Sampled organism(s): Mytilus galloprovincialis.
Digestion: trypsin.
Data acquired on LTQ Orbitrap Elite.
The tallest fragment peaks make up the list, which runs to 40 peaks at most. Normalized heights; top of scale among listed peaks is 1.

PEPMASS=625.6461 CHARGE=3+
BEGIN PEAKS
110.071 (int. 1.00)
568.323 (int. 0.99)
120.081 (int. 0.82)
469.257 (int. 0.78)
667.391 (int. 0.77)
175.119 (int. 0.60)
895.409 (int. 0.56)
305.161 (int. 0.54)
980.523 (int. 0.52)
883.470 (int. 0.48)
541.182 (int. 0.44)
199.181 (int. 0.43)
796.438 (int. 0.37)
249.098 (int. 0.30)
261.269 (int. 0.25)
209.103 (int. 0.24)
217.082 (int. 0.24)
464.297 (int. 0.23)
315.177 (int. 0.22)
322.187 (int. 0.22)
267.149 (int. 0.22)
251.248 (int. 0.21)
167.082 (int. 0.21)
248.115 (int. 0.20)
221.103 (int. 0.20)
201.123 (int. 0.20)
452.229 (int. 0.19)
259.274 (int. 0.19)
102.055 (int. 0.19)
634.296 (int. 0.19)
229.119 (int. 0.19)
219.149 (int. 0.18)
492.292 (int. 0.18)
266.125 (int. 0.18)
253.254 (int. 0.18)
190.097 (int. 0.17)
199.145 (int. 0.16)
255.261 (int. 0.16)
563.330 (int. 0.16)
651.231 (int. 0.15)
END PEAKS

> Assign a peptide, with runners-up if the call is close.
LLQHAGC(+57.02)DPSEVVFFR
Confidence: 99%
Competing matches: none close

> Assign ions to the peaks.
102.055 [imm(E)]; 110.071 [imm(H)]; 120.081 [imm(F)]; 175.119 [y1]; 199.145 [VV internal]; 199.181 [a2]; 201.123 [EV-CO internal]; 209.103 [HA internal]; 217.082 [SE internal]; 229.119 [EV internal]; 266.125 [QH internal]; 305.161 [y2-NH3]; 322.187 [y2]; 452.229 [y3-NH3]; 464.297 [a4]; 469.257 [y3]; 492.292 [b4]; 563.330 [b5]; 568.323 [y4]; 667.391 [y5]; 796.438 [y6]; 883.470 [y7]; 895.409 [b8]; 980.523 [y8]

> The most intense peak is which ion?
The peak at m/z 110.071 belongs to imm(H), i.e. the immonium ion of histidine.